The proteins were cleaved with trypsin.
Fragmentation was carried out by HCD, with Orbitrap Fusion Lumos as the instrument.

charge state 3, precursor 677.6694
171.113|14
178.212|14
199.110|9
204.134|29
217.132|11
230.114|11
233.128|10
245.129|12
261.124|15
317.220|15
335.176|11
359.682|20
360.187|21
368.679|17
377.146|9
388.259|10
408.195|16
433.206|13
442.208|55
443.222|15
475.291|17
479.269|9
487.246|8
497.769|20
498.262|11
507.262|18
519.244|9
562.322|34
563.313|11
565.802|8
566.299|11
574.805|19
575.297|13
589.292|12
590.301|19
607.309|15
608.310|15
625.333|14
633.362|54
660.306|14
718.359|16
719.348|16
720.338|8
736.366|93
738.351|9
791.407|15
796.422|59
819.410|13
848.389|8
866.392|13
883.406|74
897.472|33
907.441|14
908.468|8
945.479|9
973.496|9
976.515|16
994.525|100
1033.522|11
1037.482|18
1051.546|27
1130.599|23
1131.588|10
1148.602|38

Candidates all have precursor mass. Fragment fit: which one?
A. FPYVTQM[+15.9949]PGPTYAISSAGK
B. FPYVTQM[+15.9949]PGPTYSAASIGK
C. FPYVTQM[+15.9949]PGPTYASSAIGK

FPYVTQM[+15.9949]PGPTYASSAIGK, candidate C. Matched b and y fragment ions: 17 for A, 18 for B and 20 for C.

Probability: 0.85
Lower-ranked matches: PFYVTQM[+15.9949]PGPTYASSAIGK 0.10
Marked peaks, assuming the first: 171.113 int IG; 199.110 int PT; 204.134 y2; 217.132 a2; 230.114 int TQ; 233.128 int PY-CO; 245.129 b2; 261.124 int PY; 317.220 y3; 388.259 y4; 408.195 b3; 475.291 y5; 479.269 a4; 497.769 y10++; 507.262 b4; 562.322 y6; 565.802 y12-H2O++; 574.805 y12++; 590.301 b5-H2O; 608.310 b5; 633.362 y7; 718.359 b6-H2O; 719.348 b6-NH3; 736.366 b6; 796.422 y8; 819.410 b7-CH4SO; 883.406 b7; 897.472 y9; 976.515 y10-H2O; 994.525 y10; 1037.482 b9; 1051.546 y11; 1130.599 y12-H2O; 1148.602 y12